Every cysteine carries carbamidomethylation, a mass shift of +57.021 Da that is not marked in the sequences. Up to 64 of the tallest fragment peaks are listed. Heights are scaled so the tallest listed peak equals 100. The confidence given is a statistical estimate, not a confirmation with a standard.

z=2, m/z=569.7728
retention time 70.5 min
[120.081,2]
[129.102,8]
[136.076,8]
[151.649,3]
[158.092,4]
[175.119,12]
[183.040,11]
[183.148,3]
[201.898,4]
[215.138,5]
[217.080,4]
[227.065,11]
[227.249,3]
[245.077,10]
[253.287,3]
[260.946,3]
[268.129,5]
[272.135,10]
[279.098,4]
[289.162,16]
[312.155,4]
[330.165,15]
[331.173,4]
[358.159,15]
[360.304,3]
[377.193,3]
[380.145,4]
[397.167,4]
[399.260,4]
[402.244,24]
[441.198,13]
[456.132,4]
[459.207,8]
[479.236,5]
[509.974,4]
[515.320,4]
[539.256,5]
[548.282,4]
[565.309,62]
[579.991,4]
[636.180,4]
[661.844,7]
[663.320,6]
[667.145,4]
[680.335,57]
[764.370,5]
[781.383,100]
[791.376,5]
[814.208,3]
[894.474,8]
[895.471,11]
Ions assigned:
175.119,y1 +R
289.162,y2 +N
402.244,y3 +L
565.309,y4 +Y
680.335,y5 +D
781.383,y6 +T
894.474,y7 +L
245.077,b2 +(fo)-TD
358.159,b3 +L
459.207,b4 +T
158.092,y1-NH3
272.135,y2-NH3
548.282,y4-NH3
227.065,b2-H2O
441.198,b4-H2O
217.080,a2
330.165,a3
215.138,internal-LT
279.098,internal-DY
380.145,internal-TDY
136.076,imm Y
Best candidate: (fo)-TDLTDYLNR [90%]
PTMs: formylation on the N-terminus | Mass error: +0.7 ppm | Explained intensity: 74% | Backbone bonds with an ion: 7 of 8 | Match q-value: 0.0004 | Taxon: Mus musculus | Precursor neutral mass: 1137.531 Da | Order not fixed by the main ion series: T1-D2

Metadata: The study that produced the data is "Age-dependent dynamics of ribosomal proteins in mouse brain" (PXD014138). The sample is from Mus musculus. Sample details: strain: CD-1 IGS. Enzyme used for proteolysis: trypsin. Data acquired on Orbitrap Fusion.